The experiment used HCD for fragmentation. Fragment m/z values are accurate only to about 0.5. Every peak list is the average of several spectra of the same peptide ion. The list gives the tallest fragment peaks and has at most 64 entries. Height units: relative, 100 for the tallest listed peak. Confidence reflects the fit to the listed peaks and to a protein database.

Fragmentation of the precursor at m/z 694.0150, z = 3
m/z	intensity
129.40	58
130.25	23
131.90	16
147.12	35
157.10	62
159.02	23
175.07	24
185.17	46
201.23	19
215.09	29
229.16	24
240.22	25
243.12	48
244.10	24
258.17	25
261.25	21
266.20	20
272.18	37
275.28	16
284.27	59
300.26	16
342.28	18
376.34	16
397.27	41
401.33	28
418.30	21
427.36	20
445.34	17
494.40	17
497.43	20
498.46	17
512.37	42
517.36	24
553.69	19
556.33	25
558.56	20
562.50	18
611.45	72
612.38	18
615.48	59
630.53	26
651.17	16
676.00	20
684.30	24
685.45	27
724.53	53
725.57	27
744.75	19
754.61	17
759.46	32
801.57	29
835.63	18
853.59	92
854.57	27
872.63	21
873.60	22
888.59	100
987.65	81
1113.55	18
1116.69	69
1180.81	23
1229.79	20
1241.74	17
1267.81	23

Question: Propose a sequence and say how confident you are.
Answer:
1. ALDQQQESGGGGVEIVDIHK (prob. 0.99)

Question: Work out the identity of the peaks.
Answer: 147.12 is y1, 157.10 is a2, 185.17 is b2, 266.20 is y2-H2O, 272.18 is a3, 284.27 is y2, 300.26 is b3, 397.27 is y3, 427.36 is y7++, 494.40 is y4-H2O, 512.37 is y4, 556.33 is b5, 562.50 is y11++, 611.45 is y5, 612.38 is y5 iso1, 684.30 is b6, 724.53 is y6, 725.57 is y6 iso1, 835.63 is y7-H2O, 853.59 is y7, 854.57 is y7 iso1, 1180.81 is y12, 1267.81 is y13

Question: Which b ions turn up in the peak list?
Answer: b2, b3, b5 and b6.

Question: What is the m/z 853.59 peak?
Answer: At m/z 853.59 the ion is y7, which denotes the last 7 residues (EIVDIHK), charge 1+.

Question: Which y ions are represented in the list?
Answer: y1, y2, y3, y4, y5, y6, y7, y11, y12 and y13.